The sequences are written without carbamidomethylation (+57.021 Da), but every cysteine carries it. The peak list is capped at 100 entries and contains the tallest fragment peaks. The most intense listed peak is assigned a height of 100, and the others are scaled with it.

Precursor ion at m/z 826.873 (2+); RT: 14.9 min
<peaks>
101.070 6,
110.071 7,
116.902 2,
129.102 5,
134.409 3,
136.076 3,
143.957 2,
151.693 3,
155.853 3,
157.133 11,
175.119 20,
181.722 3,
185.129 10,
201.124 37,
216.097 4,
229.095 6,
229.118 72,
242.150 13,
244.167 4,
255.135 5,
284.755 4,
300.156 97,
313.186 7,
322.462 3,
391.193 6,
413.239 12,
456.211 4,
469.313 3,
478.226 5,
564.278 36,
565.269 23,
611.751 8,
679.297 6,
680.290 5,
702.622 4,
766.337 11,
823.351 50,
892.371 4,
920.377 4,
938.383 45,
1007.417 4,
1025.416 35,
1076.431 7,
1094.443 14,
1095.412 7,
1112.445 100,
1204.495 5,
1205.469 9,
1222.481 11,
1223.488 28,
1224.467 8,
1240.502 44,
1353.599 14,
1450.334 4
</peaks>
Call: DLALQSSN[Deamidated]GSNSSSER
How sure: 99%
PTMs: deamidation on N8; Bonds covered: 12 of 15; Source protein: Flagellin B (flaB, P0C6C4); Position in protein: 94-109; Order not fixed by the main ion series: D1-L2, N11-S12, S14-E15
Explained peaks: {"1112.445": "y11", "300.156": "b3", "229.118": "b2", "823.351": "y8", "938.383": "y9", "1240.502": "y12", "201.124": "a2", "1025.416": "y10", "1223.488": "y12-NH3", "175.119": "y1", "1353.599": "y13", "1094.443": "y11-H2O", "242.150": "internal-LQ", "413.239": "b4", "766.337": "y7", "1222.481": "y12-H2O", "157.133": "internal-LA-CO", "185.129": "internal-LA", "611.751": "y12-H2O 2+", "313.186": "internal-ALQ", "1095.412": "y11-NH3", "101.070": "Imm-Q", "391.193": "y3", "679.297": "y6", "478.226": "y4", "216.097": "internal-QS", "920.377": "y9-H2O"}

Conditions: Taxon: Vibrio cholerae O1 biovar El Tor str. N16961. Experimental condition: strain: N16961; material: membrane fraction; fraction: gel band 10. The protease used was trypsin. These spectra were measured on Orbitrap Fusion Lumos.